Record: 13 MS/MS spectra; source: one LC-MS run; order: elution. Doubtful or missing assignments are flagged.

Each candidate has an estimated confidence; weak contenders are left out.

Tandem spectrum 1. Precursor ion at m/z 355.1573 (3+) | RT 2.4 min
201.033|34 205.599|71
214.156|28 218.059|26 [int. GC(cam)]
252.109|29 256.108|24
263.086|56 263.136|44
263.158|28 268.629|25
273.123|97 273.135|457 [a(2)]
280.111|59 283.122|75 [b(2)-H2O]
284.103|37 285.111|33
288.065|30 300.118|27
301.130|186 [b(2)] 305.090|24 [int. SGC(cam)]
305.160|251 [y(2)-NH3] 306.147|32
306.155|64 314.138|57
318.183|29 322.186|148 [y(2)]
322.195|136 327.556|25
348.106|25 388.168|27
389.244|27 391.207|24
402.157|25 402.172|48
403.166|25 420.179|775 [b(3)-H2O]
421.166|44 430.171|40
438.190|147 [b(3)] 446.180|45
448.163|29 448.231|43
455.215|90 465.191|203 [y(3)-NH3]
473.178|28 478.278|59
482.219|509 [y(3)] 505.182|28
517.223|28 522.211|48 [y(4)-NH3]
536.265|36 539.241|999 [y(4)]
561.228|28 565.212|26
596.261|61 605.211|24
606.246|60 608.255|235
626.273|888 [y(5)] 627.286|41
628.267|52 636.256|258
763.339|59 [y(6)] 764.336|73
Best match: HYHSGC(cam)FR (prob. 0.99)
Formula: C46H62N16O12S | Theoretical neutral mass: 1062.4454 Da | Error: +4.4 ppm | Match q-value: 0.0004 | Neutral mass: 1062.450 Da

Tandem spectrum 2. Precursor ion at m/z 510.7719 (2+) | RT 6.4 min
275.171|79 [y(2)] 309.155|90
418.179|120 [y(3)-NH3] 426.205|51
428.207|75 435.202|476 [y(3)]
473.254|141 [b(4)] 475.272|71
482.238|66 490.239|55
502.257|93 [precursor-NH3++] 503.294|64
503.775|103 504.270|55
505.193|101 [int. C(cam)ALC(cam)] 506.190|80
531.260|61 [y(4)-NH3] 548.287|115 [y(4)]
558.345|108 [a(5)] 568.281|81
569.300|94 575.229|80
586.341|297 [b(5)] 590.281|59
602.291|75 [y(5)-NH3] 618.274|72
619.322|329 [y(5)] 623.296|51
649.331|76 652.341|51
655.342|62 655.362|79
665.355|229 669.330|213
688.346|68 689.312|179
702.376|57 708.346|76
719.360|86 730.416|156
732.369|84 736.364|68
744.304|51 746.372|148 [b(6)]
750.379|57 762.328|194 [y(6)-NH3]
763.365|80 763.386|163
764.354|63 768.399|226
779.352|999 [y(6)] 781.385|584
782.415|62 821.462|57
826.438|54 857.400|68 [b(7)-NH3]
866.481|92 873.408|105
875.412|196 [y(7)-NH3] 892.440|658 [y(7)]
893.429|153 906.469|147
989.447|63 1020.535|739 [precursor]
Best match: KLC(cam)ALC(cam)QK (prob. 0.99)
Formula: C42H77N13O12S2 | Theoretical neutral mass: 1019.5256 Da | Error: +3.6 ppm | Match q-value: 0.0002 | Neutral mass: 1019.529 Da

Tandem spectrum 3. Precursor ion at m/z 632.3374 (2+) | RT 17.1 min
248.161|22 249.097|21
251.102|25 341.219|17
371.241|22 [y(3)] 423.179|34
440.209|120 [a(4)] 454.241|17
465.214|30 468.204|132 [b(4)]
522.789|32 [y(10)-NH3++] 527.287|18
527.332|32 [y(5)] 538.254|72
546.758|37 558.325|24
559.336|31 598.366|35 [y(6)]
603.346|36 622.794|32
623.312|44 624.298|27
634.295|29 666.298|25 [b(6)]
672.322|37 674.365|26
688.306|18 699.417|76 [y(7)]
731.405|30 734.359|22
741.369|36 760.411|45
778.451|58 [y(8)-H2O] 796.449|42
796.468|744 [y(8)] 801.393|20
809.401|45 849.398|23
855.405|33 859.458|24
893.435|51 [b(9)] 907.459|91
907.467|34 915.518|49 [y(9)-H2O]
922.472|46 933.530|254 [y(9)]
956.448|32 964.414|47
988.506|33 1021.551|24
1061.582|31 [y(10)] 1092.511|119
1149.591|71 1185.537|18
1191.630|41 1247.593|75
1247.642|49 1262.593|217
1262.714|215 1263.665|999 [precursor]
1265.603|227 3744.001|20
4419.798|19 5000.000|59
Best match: AMQHPTAGVPVR (prob. 0.99)
Formula: C54H90N18O15S | Theoretical neutral mass: 1262.6554 Da | Error: +3.9 ppm | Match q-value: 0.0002 | Neutral mass: 1262.660 Da

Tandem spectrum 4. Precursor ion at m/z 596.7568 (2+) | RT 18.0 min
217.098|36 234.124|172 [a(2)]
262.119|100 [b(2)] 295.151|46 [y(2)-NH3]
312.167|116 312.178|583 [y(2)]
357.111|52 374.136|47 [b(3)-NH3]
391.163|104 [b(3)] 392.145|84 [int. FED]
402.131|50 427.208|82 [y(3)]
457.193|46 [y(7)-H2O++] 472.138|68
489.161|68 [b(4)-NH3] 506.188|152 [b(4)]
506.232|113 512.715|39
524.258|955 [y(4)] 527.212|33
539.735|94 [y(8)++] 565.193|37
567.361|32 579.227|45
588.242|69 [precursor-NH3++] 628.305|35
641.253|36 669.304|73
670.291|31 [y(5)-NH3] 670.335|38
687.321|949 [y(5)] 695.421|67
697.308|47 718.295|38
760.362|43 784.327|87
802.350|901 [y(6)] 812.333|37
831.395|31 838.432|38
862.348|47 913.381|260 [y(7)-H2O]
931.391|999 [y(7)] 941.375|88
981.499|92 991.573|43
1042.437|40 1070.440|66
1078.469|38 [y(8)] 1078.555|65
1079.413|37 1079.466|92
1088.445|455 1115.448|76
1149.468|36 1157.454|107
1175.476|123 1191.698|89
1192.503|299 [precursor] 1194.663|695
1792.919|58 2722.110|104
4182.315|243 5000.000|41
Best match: NFEDYPDHR (prob. 0.99)
Formula: C52H69N15O18 | Theoretical neutral mass: 1191.4945 Da | Error: +3.8 ppm | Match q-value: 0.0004 | Neutral mass: 1191.499 Da

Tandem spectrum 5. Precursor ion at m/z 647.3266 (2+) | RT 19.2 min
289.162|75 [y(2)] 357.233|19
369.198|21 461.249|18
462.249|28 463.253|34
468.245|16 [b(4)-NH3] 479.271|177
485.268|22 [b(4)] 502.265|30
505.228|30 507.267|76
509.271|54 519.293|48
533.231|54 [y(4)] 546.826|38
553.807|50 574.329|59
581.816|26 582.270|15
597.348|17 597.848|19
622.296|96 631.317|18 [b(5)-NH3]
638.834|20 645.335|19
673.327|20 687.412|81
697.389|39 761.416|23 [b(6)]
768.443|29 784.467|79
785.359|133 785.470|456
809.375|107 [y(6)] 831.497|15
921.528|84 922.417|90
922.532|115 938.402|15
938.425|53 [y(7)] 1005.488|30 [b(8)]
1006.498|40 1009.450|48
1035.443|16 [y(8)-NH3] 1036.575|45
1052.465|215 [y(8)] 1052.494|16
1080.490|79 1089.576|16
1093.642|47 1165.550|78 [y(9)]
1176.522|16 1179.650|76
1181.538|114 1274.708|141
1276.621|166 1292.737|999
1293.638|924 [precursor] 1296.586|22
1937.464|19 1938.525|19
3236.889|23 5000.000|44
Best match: KLNEYIEDNR (prob. 0.90)
Formula: C55H88N16O20 | Theoretical neutral mass: 1292.6361 Da | Error: +2.0 ppm | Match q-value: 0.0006 | Neutral mass: 1292.639 Da
Looks chimeric with: LAANHPLLTGQR, charge 2, m/z 645.87; its peaks: y(4) (461.249); b(5) (507.267); y(5) (574.329); y(6) (687.412); y(7) (784.467); y(8) (921.528)

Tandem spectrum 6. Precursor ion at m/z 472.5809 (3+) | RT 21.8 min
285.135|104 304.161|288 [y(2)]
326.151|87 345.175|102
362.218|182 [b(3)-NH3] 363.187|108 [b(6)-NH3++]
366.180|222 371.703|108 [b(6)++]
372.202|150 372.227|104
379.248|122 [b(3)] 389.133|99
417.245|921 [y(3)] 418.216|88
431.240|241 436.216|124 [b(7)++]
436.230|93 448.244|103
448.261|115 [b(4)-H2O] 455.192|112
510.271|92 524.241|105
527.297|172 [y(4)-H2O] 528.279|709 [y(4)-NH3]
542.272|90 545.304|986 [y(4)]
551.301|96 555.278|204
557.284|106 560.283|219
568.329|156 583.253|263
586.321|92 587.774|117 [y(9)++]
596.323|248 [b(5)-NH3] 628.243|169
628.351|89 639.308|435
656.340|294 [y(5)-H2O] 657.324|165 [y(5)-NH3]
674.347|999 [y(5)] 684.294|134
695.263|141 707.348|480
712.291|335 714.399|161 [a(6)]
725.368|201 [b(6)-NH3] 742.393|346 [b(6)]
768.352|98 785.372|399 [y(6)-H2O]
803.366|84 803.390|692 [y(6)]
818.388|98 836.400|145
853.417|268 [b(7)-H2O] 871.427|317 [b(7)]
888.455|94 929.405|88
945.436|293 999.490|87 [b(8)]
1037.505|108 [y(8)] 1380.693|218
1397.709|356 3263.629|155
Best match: KLHSFEEQLER (prob. 0.99)
Formula: C62H98N18O20 | Theoretical neutral mass: 1414.7205 Da | Error: +0.3 ppm | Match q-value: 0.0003 | Neutral mass: 1414.721 Da

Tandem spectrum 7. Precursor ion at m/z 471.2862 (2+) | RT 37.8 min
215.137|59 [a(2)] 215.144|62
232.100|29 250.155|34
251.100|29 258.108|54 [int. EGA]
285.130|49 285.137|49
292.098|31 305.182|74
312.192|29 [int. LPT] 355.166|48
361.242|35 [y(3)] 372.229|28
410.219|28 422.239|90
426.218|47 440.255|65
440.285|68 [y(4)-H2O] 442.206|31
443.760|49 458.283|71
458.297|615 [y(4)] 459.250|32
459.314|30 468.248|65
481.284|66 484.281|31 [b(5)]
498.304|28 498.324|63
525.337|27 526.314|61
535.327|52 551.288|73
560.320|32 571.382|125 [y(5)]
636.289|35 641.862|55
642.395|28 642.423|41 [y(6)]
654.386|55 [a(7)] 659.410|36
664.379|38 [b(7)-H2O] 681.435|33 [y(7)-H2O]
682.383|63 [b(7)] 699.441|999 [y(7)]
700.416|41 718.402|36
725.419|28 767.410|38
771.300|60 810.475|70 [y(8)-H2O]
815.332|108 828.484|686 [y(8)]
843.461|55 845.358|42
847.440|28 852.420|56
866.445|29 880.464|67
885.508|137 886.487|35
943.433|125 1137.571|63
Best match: IEGALPTIK (prob. 0.99)
Formula: C43H76N10O13 | Theoretical neutral mass: 940.5593 Da | Error: -1.6 ppm | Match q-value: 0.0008 | Neutral mass: 940.558 Da

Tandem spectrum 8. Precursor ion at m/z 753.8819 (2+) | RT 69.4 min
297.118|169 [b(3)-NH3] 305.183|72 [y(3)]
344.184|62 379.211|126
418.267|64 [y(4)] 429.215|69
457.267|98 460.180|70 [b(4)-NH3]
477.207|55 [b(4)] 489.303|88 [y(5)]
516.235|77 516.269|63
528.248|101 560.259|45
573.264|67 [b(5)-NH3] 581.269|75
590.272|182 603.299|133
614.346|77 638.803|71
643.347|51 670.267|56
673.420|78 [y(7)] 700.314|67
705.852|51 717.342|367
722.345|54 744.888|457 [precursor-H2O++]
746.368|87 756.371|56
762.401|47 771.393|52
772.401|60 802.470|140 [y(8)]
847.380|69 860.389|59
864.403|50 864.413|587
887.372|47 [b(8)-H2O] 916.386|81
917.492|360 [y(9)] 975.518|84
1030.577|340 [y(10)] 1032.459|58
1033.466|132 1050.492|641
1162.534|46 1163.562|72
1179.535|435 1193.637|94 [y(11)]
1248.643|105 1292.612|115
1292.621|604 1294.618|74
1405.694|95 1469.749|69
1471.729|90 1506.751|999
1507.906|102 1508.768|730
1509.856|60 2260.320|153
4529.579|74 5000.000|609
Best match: QANYLDEALALSAK (prob. 0.90)
Formula: C66H107N17O23 | Theoretical neutral mass: 1505.7726 Da | Error: -15.5 ppm | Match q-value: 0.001 | Neutral mass: 1505.749 Da

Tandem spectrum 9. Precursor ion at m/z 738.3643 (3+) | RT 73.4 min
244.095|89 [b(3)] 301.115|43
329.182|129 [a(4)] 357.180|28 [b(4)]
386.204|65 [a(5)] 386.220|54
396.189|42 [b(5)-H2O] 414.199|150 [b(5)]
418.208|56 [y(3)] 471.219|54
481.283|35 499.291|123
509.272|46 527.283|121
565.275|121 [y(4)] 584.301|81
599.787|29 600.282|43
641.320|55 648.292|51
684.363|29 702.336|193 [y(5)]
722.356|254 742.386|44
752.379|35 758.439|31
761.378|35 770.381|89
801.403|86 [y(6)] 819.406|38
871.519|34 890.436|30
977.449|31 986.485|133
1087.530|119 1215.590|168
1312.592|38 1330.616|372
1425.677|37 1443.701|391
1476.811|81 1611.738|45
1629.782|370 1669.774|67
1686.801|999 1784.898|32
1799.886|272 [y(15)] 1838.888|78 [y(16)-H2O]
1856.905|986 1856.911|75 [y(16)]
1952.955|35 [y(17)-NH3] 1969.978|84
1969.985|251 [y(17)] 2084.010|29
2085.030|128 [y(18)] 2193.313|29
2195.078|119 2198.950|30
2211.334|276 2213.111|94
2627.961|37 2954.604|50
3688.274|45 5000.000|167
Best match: GADIGVGWVDQTGRVHFQDR (prob. 0.90)
Formula: C96H145N31O30 | Theoretical neutral mass: 2212.0774 Da | Error: -2.8 ppm | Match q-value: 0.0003 | Neutral mass: 2212.071 Da

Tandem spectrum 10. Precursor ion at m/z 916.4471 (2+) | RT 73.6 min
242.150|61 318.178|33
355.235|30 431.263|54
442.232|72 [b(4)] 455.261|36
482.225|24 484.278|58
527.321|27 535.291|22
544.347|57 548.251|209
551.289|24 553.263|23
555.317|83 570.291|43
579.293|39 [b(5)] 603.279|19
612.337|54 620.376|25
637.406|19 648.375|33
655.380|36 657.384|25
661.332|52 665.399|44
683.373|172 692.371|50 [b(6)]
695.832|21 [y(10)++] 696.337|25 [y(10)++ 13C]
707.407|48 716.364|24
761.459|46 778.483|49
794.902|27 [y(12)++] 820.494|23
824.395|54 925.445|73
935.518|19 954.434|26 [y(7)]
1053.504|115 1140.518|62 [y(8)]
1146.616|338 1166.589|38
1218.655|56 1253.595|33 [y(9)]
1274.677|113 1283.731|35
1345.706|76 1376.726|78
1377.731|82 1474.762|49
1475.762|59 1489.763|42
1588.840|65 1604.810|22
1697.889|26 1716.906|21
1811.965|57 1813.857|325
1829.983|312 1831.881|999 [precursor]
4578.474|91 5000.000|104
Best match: QDVVHLWEVDIYC(cam)R (prob. 0.90)
Formula: C82H122N22O24S | Theoretical neutral mass: 1830.8723 Da | Error: +4.0 ppm | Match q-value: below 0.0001 | Neutral mass: 1830.880 Da
Looks chimeric with: LLNNPLIQTYLPGSC(cam)K, charge 2, m/z 915.99; its peaks: b(4) (455.261); y(5) (548.251); y(6) (661.332); b(6) (665.399); b(7) (778.483); y(7) (824.395); y(8) (925.445); y(9) (1053.504); y(10) (1166.589); b(11) (1283.731); y(12) (1376.726); y(14) (1604.810)

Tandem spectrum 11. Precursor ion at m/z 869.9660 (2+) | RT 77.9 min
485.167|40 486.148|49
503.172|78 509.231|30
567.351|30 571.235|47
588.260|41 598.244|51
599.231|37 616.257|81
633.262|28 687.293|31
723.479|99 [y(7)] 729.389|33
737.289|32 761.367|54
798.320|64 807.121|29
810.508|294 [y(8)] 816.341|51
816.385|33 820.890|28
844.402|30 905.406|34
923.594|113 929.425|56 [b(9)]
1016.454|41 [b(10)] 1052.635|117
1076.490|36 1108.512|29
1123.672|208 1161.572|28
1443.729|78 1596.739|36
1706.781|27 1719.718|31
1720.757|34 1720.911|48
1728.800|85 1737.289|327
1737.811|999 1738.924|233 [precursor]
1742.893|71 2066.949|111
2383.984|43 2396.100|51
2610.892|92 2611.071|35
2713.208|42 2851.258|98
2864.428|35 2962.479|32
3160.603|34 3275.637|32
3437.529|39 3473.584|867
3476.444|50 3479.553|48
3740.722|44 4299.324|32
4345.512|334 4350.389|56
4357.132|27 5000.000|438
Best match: TNGEDIAEVSPVGLLPK (prob. 0.60) or other (prob. 0.40)
Neutral mass: 1737.917 Da

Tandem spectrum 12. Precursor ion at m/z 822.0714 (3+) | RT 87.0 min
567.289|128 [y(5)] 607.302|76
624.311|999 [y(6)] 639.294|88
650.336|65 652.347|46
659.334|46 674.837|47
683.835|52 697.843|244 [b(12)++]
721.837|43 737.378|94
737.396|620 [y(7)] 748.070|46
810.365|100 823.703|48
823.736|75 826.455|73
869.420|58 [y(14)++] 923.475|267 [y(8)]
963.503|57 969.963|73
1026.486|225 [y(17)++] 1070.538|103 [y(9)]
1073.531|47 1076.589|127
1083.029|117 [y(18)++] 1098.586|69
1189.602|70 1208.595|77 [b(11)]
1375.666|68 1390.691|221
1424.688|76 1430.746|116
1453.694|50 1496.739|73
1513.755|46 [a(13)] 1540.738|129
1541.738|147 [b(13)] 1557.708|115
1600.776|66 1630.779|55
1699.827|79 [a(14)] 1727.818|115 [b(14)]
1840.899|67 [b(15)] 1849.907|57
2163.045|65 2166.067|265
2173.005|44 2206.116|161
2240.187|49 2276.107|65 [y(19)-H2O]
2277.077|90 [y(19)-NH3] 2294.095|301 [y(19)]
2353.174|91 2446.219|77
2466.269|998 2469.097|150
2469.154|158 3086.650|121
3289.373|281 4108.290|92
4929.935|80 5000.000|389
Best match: AVEINSLQHDTWFWLGSSAFR (prob. 0.99)
Formula: C114H162N30O32 | Theoretical neutral mass: 2463.1971 Da | Error: -1.9 ppm | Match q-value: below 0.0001 | Neutral mass: 2463.192 Da
Looks chimeric with: IFSDLHIHIPEQLIC(cam)MC(cam)VLK, charge 3, m/z 822.76; its peaks: y(5) (650.336); y(6) (810.365); b(8) (963.503); b(9) (1076.589); y(11) (1390.691); b(12) (1430.746); y(18) (2206.116); y(19) (2353.174)

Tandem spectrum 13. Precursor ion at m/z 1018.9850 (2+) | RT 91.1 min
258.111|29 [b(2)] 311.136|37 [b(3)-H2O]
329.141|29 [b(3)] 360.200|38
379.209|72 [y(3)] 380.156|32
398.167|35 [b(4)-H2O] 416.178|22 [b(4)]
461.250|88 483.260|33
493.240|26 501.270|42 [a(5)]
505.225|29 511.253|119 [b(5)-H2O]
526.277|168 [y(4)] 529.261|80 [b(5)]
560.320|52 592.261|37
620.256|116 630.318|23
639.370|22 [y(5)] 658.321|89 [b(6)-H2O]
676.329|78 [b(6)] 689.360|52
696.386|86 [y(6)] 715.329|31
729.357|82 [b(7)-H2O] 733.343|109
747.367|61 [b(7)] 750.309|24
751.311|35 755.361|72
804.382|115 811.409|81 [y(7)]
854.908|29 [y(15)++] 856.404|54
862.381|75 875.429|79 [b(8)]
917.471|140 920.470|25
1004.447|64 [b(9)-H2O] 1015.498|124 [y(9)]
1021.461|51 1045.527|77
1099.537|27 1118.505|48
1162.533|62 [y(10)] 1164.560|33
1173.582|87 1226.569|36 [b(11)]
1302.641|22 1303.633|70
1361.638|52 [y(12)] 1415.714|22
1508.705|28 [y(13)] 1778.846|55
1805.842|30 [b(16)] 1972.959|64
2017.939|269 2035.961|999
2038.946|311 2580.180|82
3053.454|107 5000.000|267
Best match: EQASLFAQM(ox)GFDGLFFGR (prob. 0.99)
Formula: C93H133N23O27S | Theoretical neutral mass: 2035.9462 Da | Error: +4.5 ppm | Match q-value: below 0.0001 | Neutral mass: 2035.955 Da

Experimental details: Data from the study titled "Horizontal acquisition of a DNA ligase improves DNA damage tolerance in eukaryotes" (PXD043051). Sample source (organism): Adineta vaga. Proteins were proteolysed with trypsin. Measured on timsTOF Pro.